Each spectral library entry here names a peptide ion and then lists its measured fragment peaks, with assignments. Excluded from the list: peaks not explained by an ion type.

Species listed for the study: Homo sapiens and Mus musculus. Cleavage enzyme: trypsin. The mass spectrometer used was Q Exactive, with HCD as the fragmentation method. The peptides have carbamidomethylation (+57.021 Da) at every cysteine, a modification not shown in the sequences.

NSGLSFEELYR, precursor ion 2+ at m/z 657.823
(102.056 12) [imm E];
(120.081 21) [imm F];
(136.076 20) [imm Y];
(143.118 25) [int. GL-CO];
(171.113 21) [int. GL];
(174.088 31) [a2+];
(175.120 31) [y1+];
(201.124 22) [int. LS];
(202.083 78) [b2+];
(259.105 56) [b3+];
(451.264 14) [y3+];
(580.309 14) [y4+];
(709.358 24) [y5+];
(856.421 37) [y6+];
(943.455 100) [y7+];
(1056.531 18) [y8+];
(1113.564 38) [y9+]
ID confidence: secure, 99%

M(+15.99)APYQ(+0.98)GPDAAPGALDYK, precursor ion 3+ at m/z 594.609
(129.103 20) [y1-H2O+];
(130.087 8) [y1-NH3+];
(136.076 15) [imm Y];
(147.113 18) [y1+];
(155.082 17) [b2-CH4SO+];
(191.085 15) [a2+];
(213.087 23) [int. PD];
(219.081 12) [b2+];
(226.120 20) [int. APG];
(233.129 11) [int. PY-CO];
(261.123 9) [int. PY];
(270.109 24) [int. GPD];
(284.125 13) [int. Q(+0.98)GP];
(310.177 43) [y2+];
(339.204 9) [int. PGAL];
(341.146 9) [int. GPDA];
(382.204 28) [y7++];
(390.166 18) [int. PYQ(+0.98)];
(425.205 12) [y3+];
(447.187 12) [int. PYQ(+0.98)G];
(451.201 8) [a4+];
(454.230 46) [int. PGALD];
(479.196 11) [b4+];
(608.240 19) [b5+];
(647.246 14) [b6-H2O+];
(659.268 17) [int. PYQ(+0.98)GPD];
(665.263 15) [b6+];
(666.350 26) [y6+];
(763.401 100) [y7+];
(877.342 20) [b8+];
(948.378 9) [b9+]
ID confidence: secure, 98%

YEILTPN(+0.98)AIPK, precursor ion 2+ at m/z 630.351
(102.056 7) [imm E];
(129.103 11) [y1-H2O+];
(136.076 64) [imm Y];
(147.113 7) [y1+];
(199.181 14) [int. IL-CO];
(215.139 11) [int. LT];
(225.124 10) [int. EI-H2O];
(226.156 7) [y2-H2O+];
(227.176 7) [int. IL];
(243.135 7) [int. EI];
(244.166 40) [y2+];
(265.119 63) [a2+];
(284.125 9) [int. PN(+0.98)A];
(293.114 100) [b2+];
(357.253 7) [y3+];
(397.209 25) [int. PN(+0.98)AI];
(406.200 16) [b3+];
(428.288 17) [y4+];
(543.318 9) [y5+];
(640.369 37) [y6+];
(723.400 4) [y7-H2O+];
(741.418 17) [y7+];
(854.506 14) [y8+];
(967.586 12) [y9+]
ID confidence: secure, 99%